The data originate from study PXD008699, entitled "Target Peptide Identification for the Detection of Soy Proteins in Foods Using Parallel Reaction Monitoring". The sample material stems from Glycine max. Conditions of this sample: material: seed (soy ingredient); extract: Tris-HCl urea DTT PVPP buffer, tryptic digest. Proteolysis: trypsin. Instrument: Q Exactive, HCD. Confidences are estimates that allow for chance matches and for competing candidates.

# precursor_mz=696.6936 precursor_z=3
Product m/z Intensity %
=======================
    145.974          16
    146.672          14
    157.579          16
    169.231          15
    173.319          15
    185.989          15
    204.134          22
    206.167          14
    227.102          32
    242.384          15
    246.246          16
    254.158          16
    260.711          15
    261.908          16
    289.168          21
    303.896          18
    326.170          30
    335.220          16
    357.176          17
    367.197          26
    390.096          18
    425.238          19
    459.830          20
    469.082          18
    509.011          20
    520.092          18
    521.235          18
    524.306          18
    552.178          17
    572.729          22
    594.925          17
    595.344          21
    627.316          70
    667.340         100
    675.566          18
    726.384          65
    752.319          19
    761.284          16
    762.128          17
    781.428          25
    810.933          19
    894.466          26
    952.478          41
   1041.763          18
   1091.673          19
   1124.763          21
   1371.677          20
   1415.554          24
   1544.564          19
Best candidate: VPEVVAMPELENLAQTYGK
Match confidence: 0.98
Share of listed intensity explained: 40%
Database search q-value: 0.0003
Protein match: Uncharacterized protein (LOC100305847, C6SWV3)
Residues: 133-151
Observed mass: 2087.059 Da
Interpreted peaks: 204.134: y2, 326.170: b3, 357.176: int LEN, 367.197: y3, 425.238: b4, 524.306: b5, 595.344: b6, 627.316: int PEVVAM, 667.340: y6, 726.384: b7, 894.466: y8, 952.478: b9